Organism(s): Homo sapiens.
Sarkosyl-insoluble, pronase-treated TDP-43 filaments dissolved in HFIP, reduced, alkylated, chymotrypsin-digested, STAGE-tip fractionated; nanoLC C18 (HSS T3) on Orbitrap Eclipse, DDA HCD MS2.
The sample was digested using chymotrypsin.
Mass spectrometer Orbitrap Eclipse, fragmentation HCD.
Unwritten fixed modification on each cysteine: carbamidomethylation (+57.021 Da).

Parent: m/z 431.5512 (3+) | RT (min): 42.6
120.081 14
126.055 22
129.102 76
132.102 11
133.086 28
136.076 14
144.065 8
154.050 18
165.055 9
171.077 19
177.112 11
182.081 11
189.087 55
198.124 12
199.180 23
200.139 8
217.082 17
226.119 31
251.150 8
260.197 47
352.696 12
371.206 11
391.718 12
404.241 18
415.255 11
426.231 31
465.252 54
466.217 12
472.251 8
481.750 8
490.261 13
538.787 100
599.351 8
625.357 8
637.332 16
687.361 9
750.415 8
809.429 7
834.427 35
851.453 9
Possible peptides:
- SEPQPERRFF, probability 0.90
Theoretical neutral mass: 1291.6309 Da | Protein match: Serrate RNA effector molecule homolog (SRRT, Q9BXP5) | Protein positions: 453-462 | Species: Homo sapiens | Observed mass: 1291.632 Da | Order not shown by the fragments: S1-E2, P5-E6, R7-F10
What each peak is: Imm-F 120.081, a2 189.087, b2 217.082, y6++ 426.231, y7++ 490.261, y8++ 538.787, y4 625.357, y6-NH3 834.427, y6 851.453